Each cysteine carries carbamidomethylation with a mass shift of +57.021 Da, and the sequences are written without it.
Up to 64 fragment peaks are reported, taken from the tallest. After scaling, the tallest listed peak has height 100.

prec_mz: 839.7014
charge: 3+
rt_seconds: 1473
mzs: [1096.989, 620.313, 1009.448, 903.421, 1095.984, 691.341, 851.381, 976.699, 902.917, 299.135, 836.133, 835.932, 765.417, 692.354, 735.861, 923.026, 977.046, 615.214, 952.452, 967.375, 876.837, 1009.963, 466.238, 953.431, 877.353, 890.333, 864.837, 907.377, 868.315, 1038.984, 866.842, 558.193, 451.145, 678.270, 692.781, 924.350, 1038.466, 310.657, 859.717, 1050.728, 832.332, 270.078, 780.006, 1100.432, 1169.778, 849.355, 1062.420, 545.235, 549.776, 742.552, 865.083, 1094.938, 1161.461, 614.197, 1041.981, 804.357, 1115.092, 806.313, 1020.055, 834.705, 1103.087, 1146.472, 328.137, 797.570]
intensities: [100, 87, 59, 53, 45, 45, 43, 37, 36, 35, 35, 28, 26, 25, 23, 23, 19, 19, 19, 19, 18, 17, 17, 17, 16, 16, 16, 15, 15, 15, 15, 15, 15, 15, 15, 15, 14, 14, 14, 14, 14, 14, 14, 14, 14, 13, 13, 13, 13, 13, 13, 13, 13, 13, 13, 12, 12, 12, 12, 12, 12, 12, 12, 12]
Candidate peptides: {"YYDGDVGNYYYGQGHPMKPHR": "very likely"}
Mods: none
Formula: C114H153N31O33S
Intensity explained: 23%
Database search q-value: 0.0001
Taxon: Homo sapiens
Precursor neutral mass: 2516.082 Da
Cleavage: one end was not made by the enzyme
Order not fixed by the main ion series: G7-Y9, Y10-H15, P16-R21
Peaks accounted for:
a2: 299.14
b5: 614.20
y12^2: 735.86
y6: 765.42
b15^2: 876.84
y15^2: 902.92
y15^2 isotope: 903.42
y16^2: 952.45
y17^2: 1009.96
y18^2: 1038.47
b19-17^2: 1094.94
y19^2: 1095.98

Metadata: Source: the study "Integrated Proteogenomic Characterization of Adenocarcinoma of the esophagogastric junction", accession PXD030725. The sample material stems from Homo sapiens. Conditions of this sample: material: esophagogastric junction tissue. The protease here was trypsin. Measured on autoflex.